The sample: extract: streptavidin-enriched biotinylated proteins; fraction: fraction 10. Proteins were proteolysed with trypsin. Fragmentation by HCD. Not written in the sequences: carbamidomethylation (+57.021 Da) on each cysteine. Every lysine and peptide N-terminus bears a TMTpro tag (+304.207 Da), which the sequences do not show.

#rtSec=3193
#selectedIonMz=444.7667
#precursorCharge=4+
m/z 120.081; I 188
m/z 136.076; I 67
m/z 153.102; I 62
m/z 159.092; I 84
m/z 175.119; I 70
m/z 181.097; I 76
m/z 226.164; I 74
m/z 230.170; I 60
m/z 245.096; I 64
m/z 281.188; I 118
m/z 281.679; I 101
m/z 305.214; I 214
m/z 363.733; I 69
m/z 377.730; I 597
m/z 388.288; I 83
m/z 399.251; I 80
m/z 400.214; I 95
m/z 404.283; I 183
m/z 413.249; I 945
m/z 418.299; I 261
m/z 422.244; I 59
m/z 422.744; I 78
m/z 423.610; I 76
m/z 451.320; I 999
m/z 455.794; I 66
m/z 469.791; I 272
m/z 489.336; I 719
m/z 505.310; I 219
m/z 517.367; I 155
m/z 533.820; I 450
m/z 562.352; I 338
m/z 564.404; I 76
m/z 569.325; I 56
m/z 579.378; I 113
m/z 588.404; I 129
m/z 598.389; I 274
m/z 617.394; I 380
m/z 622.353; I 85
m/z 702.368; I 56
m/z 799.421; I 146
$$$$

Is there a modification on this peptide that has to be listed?
None.

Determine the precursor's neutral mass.
The calculation (m/z − 1.00728) × 4 returns 1775.038 Da.

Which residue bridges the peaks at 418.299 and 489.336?
The spacing comes out at 71.037. That corresponds to alanine (A), residue mass 71.037.

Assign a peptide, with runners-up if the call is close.
LAQHALAGMQK
Assignment confidence: 0.99

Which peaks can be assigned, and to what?
226.16 is y1^2; 281.68 is y2-NH3^2; 305.21 is whole tag; 377.73 is b4^2; 413.25 is b5^2; 418.30 is b1; 451.32 is y1; 469.79 is b6^2; 489.34 is b2; 505.31 is b7^2; 533.82 is b8^2; 562.35 is y2-NH3; 579.38 is y2; 617.39 is b3

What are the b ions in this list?
b1, b2, b3, b4, b5, b6, b7 and b8.

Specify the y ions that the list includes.
y1 and y2.

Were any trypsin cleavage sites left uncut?
No missed sites.

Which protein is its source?
Brefeldin A-inhibited guanine nucleotide-exchange protein 3 (Arfgef3, Q3UGY8), residues 64 to 74.